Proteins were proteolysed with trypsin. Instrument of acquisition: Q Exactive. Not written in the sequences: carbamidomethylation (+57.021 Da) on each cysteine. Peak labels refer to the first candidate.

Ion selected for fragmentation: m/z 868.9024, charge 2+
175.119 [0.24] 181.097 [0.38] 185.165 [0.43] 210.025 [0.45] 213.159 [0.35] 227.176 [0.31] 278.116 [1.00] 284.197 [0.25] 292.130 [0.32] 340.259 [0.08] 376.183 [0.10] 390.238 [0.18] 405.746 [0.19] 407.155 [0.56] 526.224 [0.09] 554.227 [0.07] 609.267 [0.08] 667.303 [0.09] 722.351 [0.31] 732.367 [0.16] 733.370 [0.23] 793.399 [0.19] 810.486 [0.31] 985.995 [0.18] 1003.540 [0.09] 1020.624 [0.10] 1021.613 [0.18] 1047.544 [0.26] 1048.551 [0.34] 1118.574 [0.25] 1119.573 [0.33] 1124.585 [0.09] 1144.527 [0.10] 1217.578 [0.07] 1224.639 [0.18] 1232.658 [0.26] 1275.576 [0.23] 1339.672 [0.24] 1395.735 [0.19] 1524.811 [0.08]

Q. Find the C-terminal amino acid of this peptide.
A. Glutamine, i.e. Q.

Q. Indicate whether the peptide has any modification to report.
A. None.

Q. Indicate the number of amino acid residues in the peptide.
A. 14 residues.

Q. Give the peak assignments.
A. y2 +MQ 278.12; b2 +YQ 292.13; b3 +D 407.16; b4 +F 554.23; b5 +L 667.30; b9 1144.53; b10 +M 1275.58

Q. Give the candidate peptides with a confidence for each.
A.
  YQDFLGKEYMIAMQ | 0.99